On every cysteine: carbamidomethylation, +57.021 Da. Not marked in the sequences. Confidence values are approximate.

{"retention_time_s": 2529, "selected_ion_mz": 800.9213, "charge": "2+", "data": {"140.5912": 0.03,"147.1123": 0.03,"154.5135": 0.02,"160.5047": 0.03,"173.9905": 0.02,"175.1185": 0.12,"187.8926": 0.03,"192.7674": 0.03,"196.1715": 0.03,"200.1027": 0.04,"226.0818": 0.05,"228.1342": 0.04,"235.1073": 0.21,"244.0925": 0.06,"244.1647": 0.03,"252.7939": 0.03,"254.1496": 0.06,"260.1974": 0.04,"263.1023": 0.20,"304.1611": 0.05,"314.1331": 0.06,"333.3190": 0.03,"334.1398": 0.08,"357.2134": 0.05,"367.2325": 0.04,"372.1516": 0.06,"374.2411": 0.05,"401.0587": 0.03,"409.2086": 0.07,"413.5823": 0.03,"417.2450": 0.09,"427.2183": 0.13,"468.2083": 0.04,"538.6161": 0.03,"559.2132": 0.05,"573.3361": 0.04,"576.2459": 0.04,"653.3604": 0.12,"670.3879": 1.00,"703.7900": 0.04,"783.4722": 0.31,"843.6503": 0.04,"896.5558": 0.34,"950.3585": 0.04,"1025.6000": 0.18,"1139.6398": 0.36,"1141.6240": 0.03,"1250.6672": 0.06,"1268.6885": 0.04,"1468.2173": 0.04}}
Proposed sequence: DFAQNELLPGVIER
Assignment confidence: 99%
Runners-up: none
Monoisotopic mass: 1599.8257 Da
Bond coverage: 11 of 13
Protein: Cyclohex-1-ene-1-carbonyl-CoA dehydrogenase (Fjoh_0455, A5FMS2)
Position in protein: 18-31
Measured neutral mass: 1599.828 Da
Stretches of unproven order: D1-F2, G10-V11
Identified fragments:
ion	m/z
y1	175.1185
internal-AQ	200.1027
internal-NE-H2O	226.0818
a2	235.1073
internal-NE	244.0925
internal-PGV	254.1496
b2	263.1023
y2	304.1611
b3	334.1398
internal-LPGV	367.2325
internal-QNE	372.1516
y3	417.2450
b5-NH3	559.2132
y5	573.3361
b5	576.2459
y6-NH3	653.3604
y6	670.3879
y7	783.4722
y8	896.5558
y9	1025.6000
y10	1139.6398
y11-NH3	1250.6672

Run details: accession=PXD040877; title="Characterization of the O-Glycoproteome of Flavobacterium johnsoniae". The sample comes from Flavobacterium johnsoniae UW101. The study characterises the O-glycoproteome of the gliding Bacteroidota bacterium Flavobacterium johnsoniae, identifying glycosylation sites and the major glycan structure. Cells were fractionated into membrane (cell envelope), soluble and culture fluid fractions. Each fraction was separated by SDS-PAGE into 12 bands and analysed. Sample details: strain: UW101; extract: SDS-PAGE gel bands, trypsin digest. Protease used: trypsin. Source instrument: Orbitrap Fusion Lumos.